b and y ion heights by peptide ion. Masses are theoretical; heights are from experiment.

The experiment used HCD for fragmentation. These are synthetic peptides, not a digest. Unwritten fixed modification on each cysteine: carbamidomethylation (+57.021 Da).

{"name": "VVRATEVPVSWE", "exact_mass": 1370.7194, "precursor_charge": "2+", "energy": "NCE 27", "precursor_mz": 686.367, "peakList": [[148.060,8.0,"y1"],[334.140,39.0,"y2"],[355.245,2.0,"b3"],[378.224,2.0,"b7 2+"],[421.172,24.0,"y3"],[426.751,16.0,"b8 2+"],[476.285,6.0,"b9 2+"],[519.801,7.0,"b10 2+"],[527.330,2.0,"b5"],[612.840,2.0,"b11 2+"],[617.293,55.0,"y5"],[656.373,22.0,"b6"],[716.361,4.0,"y6"],[755.441,100.0,"b7"],[852.494,1.0,"b8"],[951.562,53.0,"b9"],[1038.594,52.0,"b10"],[1173.590,1.0,"y10"],[1224.674,4.0,"b11"]]}

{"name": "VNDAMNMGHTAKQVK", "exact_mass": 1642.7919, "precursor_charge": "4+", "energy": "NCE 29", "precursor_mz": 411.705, "peakList": [[147.113,59.0,"y1"],[214.119,19.0,"b2"],[246.181,22.0,"y2"],[329.146,51.0,"b3"],[374.240,12.0,"y3"],[400.183,32.0,"b4"],[406.243,23.0,"y7 2+"],[434.754,58.0,"y8 2+"],[500.274,59.0,"y9 2+"],[502.335,13.0,"y4"],[557.295,100.0,"y10 2+"],[573.372,14.0,"y5"],[622.816,63.0,"y11 2+"],[658.334,33.0,"y12 2+"],[674.420,34.0,"y6"],[715.848,18.0,"y13 2+"],[811.478,7.0,"y7"],[868.500,6.0,"y8"]]}

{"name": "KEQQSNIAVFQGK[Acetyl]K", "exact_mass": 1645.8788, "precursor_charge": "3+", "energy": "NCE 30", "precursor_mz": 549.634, "peakList": [[147.113,19.0,"y1"],[258.145,2.0,"b2"],[301.151,2.0,"b5 2+"],[317.218,14.0,"y2"],[325.187,20.0,"y5 2+"],[358.172,13.0,"b6 2+"],[374.240,50.0,"y3"],[374.721,3.0,"y6 2+"],[386.203,7.0,"b3"],[414.714,24.0,"b7 2+"],[450.233,8.0,"b8 2+"],[502.298,31.0,"y4"],[514.262,6.0,"b4"],[601.294,6.0,"b5"],[649.367,100.0,"y5"],[715.337,62.0,"b6"],[748.435,72.0,"y6"],[759.899,3.0,"y13 2+"],[819.472,43.0,"y7"],[828.421,41.0,"b7"],[899.458,42.0,"b8"],[998.527,16.0,"b9"]]}

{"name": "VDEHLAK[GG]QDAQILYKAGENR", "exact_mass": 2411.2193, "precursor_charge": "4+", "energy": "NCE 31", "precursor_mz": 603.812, "peakList": [[175.119,8.0,"y1"],[215.103,16.0,"b2"],[289.162,22.0,"y2"],[337.683,10.0,"y6 2+"],[344.145,5.0,"b3"],[419.214,16.0,"y7 2+"],[454.235,22.0,"b7 2+"],[475.226,33.0,"y4"],[475.756,29.0,"y8 2+"],[481.204,15.0,"b4"],[502.595,4.0,"y13 3+"],[518.265,12.0,"b8 2+"],[532.298,33.0,"y9 2+"],[546.263,74.0,"y5"],[583.308,19.0,"y14 3+"],[594.288,26.0,"b5"],[596.328,28.0,"y10 2+"],[606.987,5.0,"y15 3+"],[611.297,12.0,"b10 2+"],[631.846,61.0,"y11 2+"],[644.681,4.0,"y16 3+"],[665.325,37.0,"b6"],[674.358,40.0,"y6"],[675.326,26.0,"b11 2+"],[689.360,100.0,"y12 2+"],[690.368,35.0,"y17 3+"],[731.868,10.0,"b12 2+"],[733.382,19.0,"y18 3+"],[753.389,70.0,"y13 2+"],[771.724,81.0,"y19 3+"],[837.421,56.0,"y7"],[874.458,11.0,"y14 2+"],[907.463,10.0,"b7"],[909.977,14.0,"y15 2+"],[950.505,35.0,"y8"],[966.518,10.0,"y16 2+"],[1063.589,10.0,"y9"]]}

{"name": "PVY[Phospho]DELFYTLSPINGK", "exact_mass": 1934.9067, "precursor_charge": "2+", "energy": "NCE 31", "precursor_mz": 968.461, "peakList": [[147.113,10.0,"y1"],[197.128,32.0,"b2"],[318.177,46.0,"y3"],[440.158,51.0,"b3"],[528.314,100.0,"y5"],[555.185,47.0,"b4"],[615.346,61.0,"y6"],[684.228,61.0,"b5"],[728.430,11.0,"y7"],[797.312,64.0,"b6"],[829.478,39.0,"y8"],[944.380,27.0,"b7"],[992.541,44.0,"y9"],[1139.609,34.0,"y10"],[1252.694,11.0,"y11"]]}

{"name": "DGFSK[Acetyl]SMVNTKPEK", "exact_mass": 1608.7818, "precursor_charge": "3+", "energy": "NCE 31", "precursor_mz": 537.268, "peakList": [[147.113,13.0,"y1"],[173.056,12.0,"b2"],[276.155,4.0,"y2"],[301.679,1.0,"y5 2+"],[320.124,13.0,"b3"],[358.701,6.0,"y6 2+"],[373.208,60.0,"y3"],[407.156,3.0,"b4"],[408.235,14.0,"y7 2+"],[473.755,9.0,"y8 2+"],[501.303,12.0,"y4"],[517.271,44.0,"y9 2+"],[602.324,51.0,"y10 2+"],[645.840,100.0,"y11 2+"],[664.294,3.0,"b6"],[716.394,38.0,"y6"],[719.374,13.0,"y12 2+"],[747.885,3.0,"y13 2+"],[815.462,36.0,"y7"],[946.503,19.0,"y8"],[1033.535,58.0,"y9"]]}